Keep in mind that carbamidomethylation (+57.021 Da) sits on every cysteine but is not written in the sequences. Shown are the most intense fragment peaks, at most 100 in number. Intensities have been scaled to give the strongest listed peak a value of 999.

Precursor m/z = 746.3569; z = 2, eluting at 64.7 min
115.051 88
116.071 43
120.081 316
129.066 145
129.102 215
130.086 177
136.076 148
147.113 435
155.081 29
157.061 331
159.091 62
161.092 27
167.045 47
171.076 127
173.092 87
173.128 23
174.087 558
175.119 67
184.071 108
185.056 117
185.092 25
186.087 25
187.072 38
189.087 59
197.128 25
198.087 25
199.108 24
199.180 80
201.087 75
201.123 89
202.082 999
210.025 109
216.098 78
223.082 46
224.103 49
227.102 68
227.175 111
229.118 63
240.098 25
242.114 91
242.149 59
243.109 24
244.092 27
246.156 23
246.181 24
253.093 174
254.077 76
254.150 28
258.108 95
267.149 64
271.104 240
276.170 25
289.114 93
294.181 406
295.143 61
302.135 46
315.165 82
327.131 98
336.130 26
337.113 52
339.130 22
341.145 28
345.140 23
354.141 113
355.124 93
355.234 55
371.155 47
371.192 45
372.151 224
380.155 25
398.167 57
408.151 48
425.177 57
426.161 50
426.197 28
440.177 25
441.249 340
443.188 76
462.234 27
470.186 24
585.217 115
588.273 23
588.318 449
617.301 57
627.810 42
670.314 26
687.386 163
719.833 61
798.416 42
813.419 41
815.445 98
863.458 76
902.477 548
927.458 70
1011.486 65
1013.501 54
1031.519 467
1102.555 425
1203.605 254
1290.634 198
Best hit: NSSTAESQVFFFK, 99%
Modifications: none | Chemical formula: C68H98N16O22 | Calculated mass: 1490.7042 Da | Error: -3.3 ppm | Protein match: 14-3-3 domain-containing protein (PLOB_00047453, A0ABN8PSX7) | Protein's organism: Porites lobata | Neutral mass: 1490.699 Da
Peak annotations:
147.11  y1
294.18  y2
441.25  y3
588.32  y4
687.39  y5
815.45  y6
902.48  y7
1031.52  y8
1102.56  y9
1203.61  y10
1290.63  y11
202.08  b2
289.11  b3
129.10  y1-H2O
130.09  y1-NH3
276.17  y2-H2O
798.42  y6-NH3
1013.50  y8-H2O
184.07  b2-H2O
185.06  b2-NH3
271.10  b3-H2O
372.15  b4-H2O
443.19  b5-H2O
174.09  a2
155.08  TA-H2O internal
161.09  ST-CO internal
171.08  ST-H2O internal
173.09  TA internal
189.09  ST internal
198.09  SQ-H2O internal
201.09  AE internal
216.10  SQ internal
267.15  FF-CO internal
295.14  FF internal
302.14  TAE internal
315.17  SQV internal
327.13  ESQ-H2O internal
345.14  ESQ internal
462.23  SQVF internal
120.08  immonium F

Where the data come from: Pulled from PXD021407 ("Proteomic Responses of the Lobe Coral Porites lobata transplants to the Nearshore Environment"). The sample was sourced from Porites lobata. Experimental condition: material: coral fragment; extract: host S9 post-mitochondrial protein fraction, tryptic digest. Cleaved with trypsin. Mass spectrometer: Q Exactive. Fragmentation method: HCD.